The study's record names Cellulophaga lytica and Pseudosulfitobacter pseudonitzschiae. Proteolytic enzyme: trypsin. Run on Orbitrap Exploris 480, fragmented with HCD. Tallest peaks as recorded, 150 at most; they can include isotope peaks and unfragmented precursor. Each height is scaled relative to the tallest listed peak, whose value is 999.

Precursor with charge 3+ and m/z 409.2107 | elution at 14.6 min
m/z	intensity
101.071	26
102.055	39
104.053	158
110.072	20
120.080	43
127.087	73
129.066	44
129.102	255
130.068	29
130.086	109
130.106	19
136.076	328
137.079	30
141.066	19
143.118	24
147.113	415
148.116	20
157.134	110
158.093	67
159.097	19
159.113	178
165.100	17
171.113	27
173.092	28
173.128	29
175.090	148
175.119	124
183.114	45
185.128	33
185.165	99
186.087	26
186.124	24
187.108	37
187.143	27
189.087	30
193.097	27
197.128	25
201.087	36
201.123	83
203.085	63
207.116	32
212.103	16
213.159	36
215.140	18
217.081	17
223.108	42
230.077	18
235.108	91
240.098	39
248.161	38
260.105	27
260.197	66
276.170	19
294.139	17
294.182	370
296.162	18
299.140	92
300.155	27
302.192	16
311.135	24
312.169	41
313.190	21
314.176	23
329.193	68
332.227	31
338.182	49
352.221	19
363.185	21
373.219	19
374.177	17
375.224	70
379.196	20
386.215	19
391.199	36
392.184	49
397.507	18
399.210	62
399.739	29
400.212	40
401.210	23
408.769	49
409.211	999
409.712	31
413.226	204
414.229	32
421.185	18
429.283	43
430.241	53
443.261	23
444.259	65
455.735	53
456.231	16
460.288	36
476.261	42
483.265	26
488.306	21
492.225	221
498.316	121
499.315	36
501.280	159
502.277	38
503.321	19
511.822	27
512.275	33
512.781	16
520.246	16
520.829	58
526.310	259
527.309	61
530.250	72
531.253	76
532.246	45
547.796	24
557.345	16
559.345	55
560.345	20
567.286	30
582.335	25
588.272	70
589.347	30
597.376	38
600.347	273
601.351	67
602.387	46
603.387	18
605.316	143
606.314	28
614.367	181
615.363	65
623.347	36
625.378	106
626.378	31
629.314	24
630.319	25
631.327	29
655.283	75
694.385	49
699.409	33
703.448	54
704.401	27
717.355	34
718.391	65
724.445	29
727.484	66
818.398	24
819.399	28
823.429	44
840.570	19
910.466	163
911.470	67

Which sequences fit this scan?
{"MAISEAYQGKK": "highly likely, 90%"}

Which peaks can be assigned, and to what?
* 101.071 = imm. Q
* 102.055 = imm. E
* 104.053 = imm. M
* 129.102 = y1-H2O
* 130.086 = y1-NH3
* 130.106 = y1-H2O iso1
* 136.076 = imm. Y
* 137.079 = imm. Y iso1
* 147.113 = y1
* 148.116 = y1 iso1
* 175.090 = a2
* 203.085 = b2
* 332.227 = y3
* 409.211 = precursor(3+)
* 443.261 = y4-NH3
* 455.735 = y8(2+)
* 460.288 = y4
* 512.275 = y9(2+)
* 512.781 = y9(2+) iso1
* 531.253 = b10-H2O(2+)
* 532.246 = b5
* 547.796 = y10(2+)
* 623.347 = y5
* 694.385 = y6
* 823.429 = y7
* 910.466 = y8
* 911.470 = y8 iso1
Likely interfering peptide: RGAQIVVATPGR, charge 3, m/z 408.91; its peaks: y1 175.119, y3 329.193, b4 413.226, y4 430.241, y5 501.280, b5 526.310, y6 600.347, b6 625.378, b7 724.445